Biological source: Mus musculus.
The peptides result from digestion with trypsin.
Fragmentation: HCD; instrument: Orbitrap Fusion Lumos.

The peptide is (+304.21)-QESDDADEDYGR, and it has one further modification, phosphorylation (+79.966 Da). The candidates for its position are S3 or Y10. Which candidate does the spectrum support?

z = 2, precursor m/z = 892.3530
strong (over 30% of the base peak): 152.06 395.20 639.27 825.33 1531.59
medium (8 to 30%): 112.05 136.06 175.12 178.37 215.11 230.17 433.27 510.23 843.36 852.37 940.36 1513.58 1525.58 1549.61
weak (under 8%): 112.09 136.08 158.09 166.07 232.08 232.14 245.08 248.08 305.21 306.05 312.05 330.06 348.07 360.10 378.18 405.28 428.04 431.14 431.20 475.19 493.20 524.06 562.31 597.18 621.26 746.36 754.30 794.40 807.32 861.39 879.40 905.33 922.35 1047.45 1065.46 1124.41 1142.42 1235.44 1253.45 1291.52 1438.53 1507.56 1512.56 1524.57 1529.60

For y3 at 395.20, y5 at 639.27 and y7 at 825.33, S3 gives a match and placement on Y10 gives none. Site: S3. Peptide: (+304.21)-QES(+79.97)DDADEDYGR.

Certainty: secure
Peak identities:
m/z 112.09: imm R-NH3
m/z 136.08: imm Y
m/z 158.09: y1-NH3
m/z 175.12: y1
m/z 215.11: y2-NH3
m/z 232.14: y2
m/z 245.08: int DE
m/z 305.21: whole tag
m/z 360.10: int DED
m/z 378.18: y3-NH3
m/z 395.20: y3
m/z 405.28: a1
m/z 431.14: int DADE
m/z 433.27: b1
m/z 493.20: y4-NH3
m/z 510.23: y4
m/z 562.31: b2
m/z 621.26: y5-H2O
m/z 639.27: y5
m/z 746.36: b4-H3PO4
m/z 754.30: y6
m/z 807.32: y7-H2O
m/z 825.33: y7
m/z 843.36: prec-H3PO4^2+
m/z 861.39: b5-H3PO4
m/z 922.35: y8-H2O
m/z 940.36: y8
m/z 1047.45: b7-H3PO4
m/z 1124.41: y10-H3PO4
m/z 1253.45: y11-H3PO4
m/z 1291.52: b9-H3PO4